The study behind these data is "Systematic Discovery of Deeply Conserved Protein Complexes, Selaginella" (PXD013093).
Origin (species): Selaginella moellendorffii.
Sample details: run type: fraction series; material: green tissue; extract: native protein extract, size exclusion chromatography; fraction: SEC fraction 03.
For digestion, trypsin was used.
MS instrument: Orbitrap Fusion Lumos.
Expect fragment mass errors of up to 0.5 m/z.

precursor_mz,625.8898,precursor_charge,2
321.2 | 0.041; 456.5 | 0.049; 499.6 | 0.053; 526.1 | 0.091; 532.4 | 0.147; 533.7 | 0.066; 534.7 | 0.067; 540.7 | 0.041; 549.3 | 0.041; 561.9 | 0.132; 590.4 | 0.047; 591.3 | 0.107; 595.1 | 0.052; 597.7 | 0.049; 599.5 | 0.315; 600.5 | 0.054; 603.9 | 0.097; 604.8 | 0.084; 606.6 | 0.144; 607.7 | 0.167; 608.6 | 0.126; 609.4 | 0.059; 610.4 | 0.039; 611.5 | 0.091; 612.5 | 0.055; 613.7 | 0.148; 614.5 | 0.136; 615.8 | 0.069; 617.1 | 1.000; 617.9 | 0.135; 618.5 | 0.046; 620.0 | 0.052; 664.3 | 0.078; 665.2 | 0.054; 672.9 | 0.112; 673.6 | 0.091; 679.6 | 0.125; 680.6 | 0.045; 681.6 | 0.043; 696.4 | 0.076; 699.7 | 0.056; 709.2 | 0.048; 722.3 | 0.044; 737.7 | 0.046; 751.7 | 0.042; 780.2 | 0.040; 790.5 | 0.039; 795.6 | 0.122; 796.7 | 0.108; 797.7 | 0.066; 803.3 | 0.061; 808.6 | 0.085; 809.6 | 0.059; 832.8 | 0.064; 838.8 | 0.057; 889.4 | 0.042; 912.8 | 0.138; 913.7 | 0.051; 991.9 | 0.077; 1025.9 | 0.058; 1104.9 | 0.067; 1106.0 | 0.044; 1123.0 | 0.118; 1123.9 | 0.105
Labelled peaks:
321.2 → b3-H2O
456.5 → y4
561.9 → y10++
617.1 → precursor-H2O++
795.6 → b7
912.8 → y8
913.7 → y8 isotope
991.9 → b9
1025.9 → y9
1123.0 → y10
1123.9 → y10 isotope
Possible identities:
1) KPIDEVIPVLK (confidence 0.99)
PTMs: none
Precursor error: +0.4 ppm
Bonds covered: 5 of 10
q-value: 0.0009